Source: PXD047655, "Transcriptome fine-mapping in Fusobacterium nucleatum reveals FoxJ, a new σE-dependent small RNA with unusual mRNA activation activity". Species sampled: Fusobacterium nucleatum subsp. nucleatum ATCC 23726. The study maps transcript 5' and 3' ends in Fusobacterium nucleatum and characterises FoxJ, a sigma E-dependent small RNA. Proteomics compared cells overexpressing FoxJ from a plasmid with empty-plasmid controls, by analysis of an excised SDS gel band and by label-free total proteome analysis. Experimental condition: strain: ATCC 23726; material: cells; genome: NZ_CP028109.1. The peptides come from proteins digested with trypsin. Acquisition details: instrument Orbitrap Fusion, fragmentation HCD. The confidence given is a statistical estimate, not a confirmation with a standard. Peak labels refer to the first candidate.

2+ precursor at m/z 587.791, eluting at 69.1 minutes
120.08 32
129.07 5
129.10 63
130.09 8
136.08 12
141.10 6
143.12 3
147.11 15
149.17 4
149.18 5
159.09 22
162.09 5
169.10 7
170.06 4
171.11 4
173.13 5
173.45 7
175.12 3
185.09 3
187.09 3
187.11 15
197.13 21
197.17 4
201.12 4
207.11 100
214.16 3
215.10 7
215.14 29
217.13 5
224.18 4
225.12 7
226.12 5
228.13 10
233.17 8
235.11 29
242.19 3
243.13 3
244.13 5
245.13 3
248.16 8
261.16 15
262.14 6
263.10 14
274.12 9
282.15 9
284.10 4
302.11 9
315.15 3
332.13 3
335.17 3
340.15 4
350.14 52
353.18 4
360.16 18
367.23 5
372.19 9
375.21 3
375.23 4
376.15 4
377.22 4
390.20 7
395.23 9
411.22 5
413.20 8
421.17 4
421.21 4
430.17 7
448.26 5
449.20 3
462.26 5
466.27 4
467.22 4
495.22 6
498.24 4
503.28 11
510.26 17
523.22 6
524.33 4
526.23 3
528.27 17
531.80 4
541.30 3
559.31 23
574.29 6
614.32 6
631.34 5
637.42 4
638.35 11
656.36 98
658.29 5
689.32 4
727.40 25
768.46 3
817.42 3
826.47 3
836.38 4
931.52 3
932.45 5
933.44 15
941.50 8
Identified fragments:
mz,ion
147.11,y1+ +K
261.16,y2+ +N
390.20,y3+ +E
503.28,y4+ +I
631.34,y5+ +Q
817.42,y6+ +W
932.45,y7+ +D
243.13,b2+ +EI
129.10,y1-H2O+
130.09,y1-NH3+
244.13,y2-NH3+
372.19,y3-H2O+
614.32,y5-NH3+
225.12,b2-H2O+
340.15,b3-H2O+
526.23,b4-H2O+
215.14,a2+
159.09,imm W
Rank 1: EIDWQIENK
Probability: 90%
Competing matches: none in contention
Modified residues: none; Formula: C52H79N13O18; Intensity explained: 21%; Bonds covered: 7 of 8; From protein: Uracil-DNA glycosylase (ung, Q8R634); Position in protein: 216-224; Taxon: Fusobacterium nucleatum; Observed mass: 1173.567 Da; Residues whose order the peaks leave open: E1-I2
Probably co-isolated: SFDVAPPSIDK (2+), giving b2+ 235.11, y2+ 262.14, b3+ 350.14, y3+ 375.23, b4+ 449.20, y4+ 462.26, y5+ 559.31, y6+ 656.36, y7+ 727.40, y8+ 826.47, y9+ 941.50